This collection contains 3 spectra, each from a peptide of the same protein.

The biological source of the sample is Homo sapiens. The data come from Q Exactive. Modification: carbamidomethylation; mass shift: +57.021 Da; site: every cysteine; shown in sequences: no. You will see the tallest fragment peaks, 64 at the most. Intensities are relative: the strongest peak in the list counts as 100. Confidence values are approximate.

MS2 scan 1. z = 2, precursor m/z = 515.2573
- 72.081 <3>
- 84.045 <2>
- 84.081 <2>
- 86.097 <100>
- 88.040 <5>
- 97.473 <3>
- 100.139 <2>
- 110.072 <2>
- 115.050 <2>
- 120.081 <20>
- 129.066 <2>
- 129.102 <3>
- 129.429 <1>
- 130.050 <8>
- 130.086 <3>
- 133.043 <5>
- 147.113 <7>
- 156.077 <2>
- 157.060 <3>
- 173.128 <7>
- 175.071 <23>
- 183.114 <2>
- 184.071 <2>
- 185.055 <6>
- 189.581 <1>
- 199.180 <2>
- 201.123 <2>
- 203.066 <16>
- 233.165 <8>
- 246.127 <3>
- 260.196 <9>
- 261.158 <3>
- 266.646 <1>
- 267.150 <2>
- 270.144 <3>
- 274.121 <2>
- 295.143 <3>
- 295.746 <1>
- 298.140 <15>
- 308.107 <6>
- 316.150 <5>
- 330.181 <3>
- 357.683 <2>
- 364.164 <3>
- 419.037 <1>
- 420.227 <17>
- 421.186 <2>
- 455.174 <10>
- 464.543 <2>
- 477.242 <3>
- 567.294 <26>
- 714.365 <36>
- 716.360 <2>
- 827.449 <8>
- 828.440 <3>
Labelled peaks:
mz,ion
147.113,y_1 +K
260.196,y_2 +L
420.227,y_3 +C
567.294,y_4 +F
714.365,y_5 +F
357.683,y_5 2+
827.449,y_6 +L
203.066,b_2 +DS
316.150,b_3 +L
129.102,y_1-H2O
130.086,y_1-NH3
185.055,b_2-H2O
298.140,b_3-H2O
88.040,a_1
175.071,a_2
173.128,int. SL-CO
183.114,int. SL-H2O
201.123,int. SL
233.165,int. LF-CO
246.127,int. CL-CO
261.158,int. LF
267.150,int. FF-CO
274.121,int. CL
295.143,int. FF
308.107,int. FC
421.186,int. FCL
455.174,int. FFC
84.081,imm. K-NH3
86.097,imm. L/I
120.081,imm. F
133.043,imm. C(cam)
828.440,y_6 isotope
First choice: DSLFFCLK
How sure: secure

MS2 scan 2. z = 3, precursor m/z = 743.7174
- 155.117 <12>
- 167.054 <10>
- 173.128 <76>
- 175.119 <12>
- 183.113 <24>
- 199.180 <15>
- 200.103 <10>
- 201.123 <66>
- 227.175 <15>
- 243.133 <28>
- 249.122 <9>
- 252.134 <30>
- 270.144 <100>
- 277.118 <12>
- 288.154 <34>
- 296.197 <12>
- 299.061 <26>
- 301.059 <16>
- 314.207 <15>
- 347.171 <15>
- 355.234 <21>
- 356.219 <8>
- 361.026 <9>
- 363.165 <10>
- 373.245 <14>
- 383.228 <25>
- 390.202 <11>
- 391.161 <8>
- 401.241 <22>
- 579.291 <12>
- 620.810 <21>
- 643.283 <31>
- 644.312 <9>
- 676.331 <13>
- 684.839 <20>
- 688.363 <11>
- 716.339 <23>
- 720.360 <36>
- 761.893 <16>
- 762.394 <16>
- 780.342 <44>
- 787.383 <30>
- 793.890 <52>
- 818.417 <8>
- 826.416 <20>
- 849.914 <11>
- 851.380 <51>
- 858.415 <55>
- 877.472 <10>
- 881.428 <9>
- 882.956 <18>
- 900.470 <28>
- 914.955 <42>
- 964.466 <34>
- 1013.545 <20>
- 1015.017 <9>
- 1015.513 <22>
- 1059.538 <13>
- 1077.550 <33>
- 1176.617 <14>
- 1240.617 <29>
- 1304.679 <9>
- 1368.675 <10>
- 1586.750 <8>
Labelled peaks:
mz,ion
175.119,y_1 +R
643.283,y_5
780.342,y_6 +H
851.380,y_7 +A
964.466,y_8 +L
1077.550,y_9 +L
1240.617,y_10 +Y
620.810,y_10 2+
1368.675,y_11 +Q
684.839,y_11 2+
720.360,y_12 2+ +A
793.890,y_13 2+ +F
858.415,y_14 2+ +E
914.955,y_15 2+ +L
1015.017,y_17 2+ +SL
201.123,b_2 +LS
288.154,b_3 +S
401.241,b_4 +L
579.291,y_5-CH4SO
716.339,y_6-CH4SO
787.383,y_7-CH4SO
900.470,y_8-CH4SO
1013.545,y_9-CH4SO
1059.538,y_9-H2O
1176.617,y_10-CH4SO
1304.679,y_11-CH4SO
676.331,y_11-NH3 2+
688.363,y_12-CH4SO 2+
761.893,y_13-CH4SO 2+
826.416,y_14-CH4SO 2+
849.914,y_14-NH3 2+
882.956,y_15-CH4SO 2+
183.113,b_2-H2O
270.144,b_3-H2O
383.228,b_4-H2O
173.128,a_2
373.245,a_4
199.180,int. LL-CO
200.103,int. AQ
227.175,int. LL
243.133,int. LE
249.122,int. EF-CO
277.118,int. EF
296.197,int. SLL-H2O
314.207,int. SLL
347.171,int. FAQ
356.219,int. LLE
363.165,int. AQY
390.202,int. LEF
762.394,y_13-CH4SO 2+ isotope
First choice: LSSLLEFAQYLLAHSM(+15.99)FSR
How sure: secure

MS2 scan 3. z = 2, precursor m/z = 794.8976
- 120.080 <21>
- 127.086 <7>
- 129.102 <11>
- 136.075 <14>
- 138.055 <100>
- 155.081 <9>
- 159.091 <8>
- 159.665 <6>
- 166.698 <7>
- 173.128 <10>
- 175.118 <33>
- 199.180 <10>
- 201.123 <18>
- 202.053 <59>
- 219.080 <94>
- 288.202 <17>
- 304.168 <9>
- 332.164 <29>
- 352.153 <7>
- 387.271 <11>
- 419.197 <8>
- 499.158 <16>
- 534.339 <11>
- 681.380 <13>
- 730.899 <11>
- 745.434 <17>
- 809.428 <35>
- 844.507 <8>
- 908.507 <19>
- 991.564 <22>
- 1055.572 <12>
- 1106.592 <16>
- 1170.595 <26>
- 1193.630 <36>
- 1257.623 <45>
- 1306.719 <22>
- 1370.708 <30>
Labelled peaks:
mz,ion
175.118,y_1 +R
288.202,y_2 +L
387.271,y_3 +V
534.339,y_4 +F
681.380,y_5 +M(+15.99)
809.428,y_6 +Q
908.507,y_7 +V
1055.572,y_8 +F
1170.595,y_9 +D
1257.623,y_10 +S
1370.708,y_11 +L
219.080,b_2 +AM(+15.99)
332.164,b_3 +L
419.197,b_4 +S
745.434,y_6-CH4SO
844.507,y_7-CH4SO
991.564,y_8-CH4SO
1106.592,y_9-CH4SO
1193.630,y_10-CH4SO
1306.719,y_11-CH4SO
155.081,b_2-CH4SO
304.168,a_3
173.128,int. LS-CO
201.123,int. LS
120.080,imm. F
First choice: AM(+15.99)LSDFVQM(+15.99)FVLR
How sure: secure

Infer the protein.
Fanconi anemia group A protein (FANCA, O15360).

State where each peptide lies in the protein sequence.
LSSLLEFAQYLLAHSMFSR (145-163), AMLSDFVQMFVLR (233-245), DSLFFCLK (828-835).

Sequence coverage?
Residues covered: 40; residues in the protein: 1455; coverage: 3%.